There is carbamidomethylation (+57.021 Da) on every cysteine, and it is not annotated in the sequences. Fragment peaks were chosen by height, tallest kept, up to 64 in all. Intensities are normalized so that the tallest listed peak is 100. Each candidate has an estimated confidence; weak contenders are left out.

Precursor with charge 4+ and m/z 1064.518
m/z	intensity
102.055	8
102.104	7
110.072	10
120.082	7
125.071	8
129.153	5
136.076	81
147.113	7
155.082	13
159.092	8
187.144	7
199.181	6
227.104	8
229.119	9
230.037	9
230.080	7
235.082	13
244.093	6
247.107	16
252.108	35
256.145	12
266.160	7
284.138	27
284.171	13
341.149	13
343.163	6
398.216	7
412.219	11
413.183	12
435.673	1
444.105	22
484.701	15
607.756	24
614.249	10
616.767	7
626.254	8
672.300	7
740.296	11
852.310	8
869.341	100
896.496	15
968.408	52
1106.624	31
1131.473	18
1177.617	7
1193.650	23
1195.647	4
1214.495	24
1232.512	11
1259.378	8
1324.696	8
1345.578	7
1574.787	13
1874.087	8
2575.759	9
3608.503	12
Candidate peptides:
#1 NHTSGENEVYTILGPWESNPEGGVISYMSPLGTNLLNHK [90%]
Modified residues: none
Chemical formula: C187H284N50O62S
Calculated mass: 4254.0328 Da
Matched intensity: 78%
Bond coverage: 16 of 38
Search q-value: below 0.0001
Protein match: Transcription elongation factor GreA (greA, A0A0B7GV08)
Order not fixed by the main ion series: N1-H2, T3-E6, L13-I25, S26-Y27, P30-L31, G32-L36
Annotated peaks: b8 869.341 | Imm-Y 136.076 | b9 968.408 | b2 252.108 | y10 1106.624 | internal PW 284.138 | b11-H2O²⁺ 607.756 | b11-H2O 1214.495 | y11 1193.650 | b10 1131.473 | y8 896.496 | b9²⁺ 484.701 | y2 284.171 | y14 1574.787 | internal GP 155.082 | b2-NH3 235.082 | internal PWE 413.183 | internal PW-CO 256.145 | b7 740.296 | b11 1232.512 | Imm-H 110.072 | internal EV 229.119 | y12 1324.696 | Imm-W 159.092 | b8-NH3 852.310 | b6 626.254 | internal PE 227.104 | Imm-E 102.055 | y2-H2O 266.160 | y3 398.216 | b12 1345.578 | b11²⁺ 616.767 | y1 147.113 | internal NEV 343.163 | internal EN 244.093

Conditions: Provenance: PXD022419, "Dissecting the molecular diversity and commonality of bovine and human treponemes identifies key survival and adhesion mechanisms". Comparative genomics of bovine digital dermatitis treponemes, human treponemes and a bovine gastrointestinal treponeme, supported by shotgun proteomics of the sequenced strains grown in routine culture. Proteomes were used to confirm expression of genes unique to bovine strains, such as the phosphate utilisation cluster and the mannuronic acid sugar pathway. Sample conditions: material: cell pellet. For digestion, trypsin was used. The measurements were made on Q Exactive.